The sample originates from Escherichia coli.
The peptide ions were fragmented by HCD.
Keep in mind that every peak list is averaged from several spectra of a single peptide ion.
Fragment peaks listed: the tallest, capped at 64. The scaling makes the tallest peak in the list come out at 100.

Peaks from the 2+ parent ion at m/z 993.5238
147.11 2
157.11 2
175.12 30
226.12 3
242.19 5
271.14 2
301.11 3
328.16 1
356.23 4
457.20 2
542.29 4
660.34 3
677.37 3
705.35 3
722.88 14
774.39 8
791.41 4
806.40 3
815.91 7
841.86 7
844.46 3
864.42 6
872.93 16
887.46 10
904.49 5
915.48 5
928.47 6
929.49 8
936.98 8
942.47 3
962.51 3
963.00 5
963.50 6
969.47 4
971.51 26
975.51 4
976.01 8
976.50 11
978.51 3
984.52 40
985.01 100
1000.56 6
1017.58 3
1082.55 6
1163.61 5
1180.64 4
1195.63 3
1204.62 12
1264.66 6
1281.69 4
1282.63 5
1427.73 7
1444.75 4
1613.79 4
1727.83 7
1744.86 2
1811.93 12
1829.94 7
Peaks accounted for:
mz,ion
175.12,y1
677.37,y6
791.41,y7
904.49,y8
1017.58,y9
1180.64,y10
1281.69,y11
1444.75,y12
722.88,y12(2+)
815.91,y14(2+)
1744.86,y15
872.93,y15(2+)
936.98,y16(2+)
242.19,b2
356.23,b3
542.29,b5
705.35,b6
806.40,b7
969.47,b8
1082.55,b9
1195.63,b10
1811.93,b16
157.11,y1-18
660.34,y6-17
774.39,y7-17
887.46,y8-17
1000.56,y9-17
1163.61,y10-17
1264.66,y11-17
1427.73,y12-17
1613.79,y14-17
1727.83,y15-17
864.42,y15-17(2+)
928.47,y16-17(2+)
984.52,prec-18(2+)
985.01,prec-17(2+)
301.11,int. NGE
Ranking:
1. IKNGEYTYIINTTSGRR (near certain)
Formula: C86H140N26O28
Monoisotopic mass: 1985.0330 Da
Matched intensity: 75%
Cleavages seen: 11 of 16
From protein: Carbamoyl phosphate synthase large chain (carB, P00968)
Residues: 1005-1021
Species: Escherichia coli
Order not shown by the fragments: G4-E5, T12-R16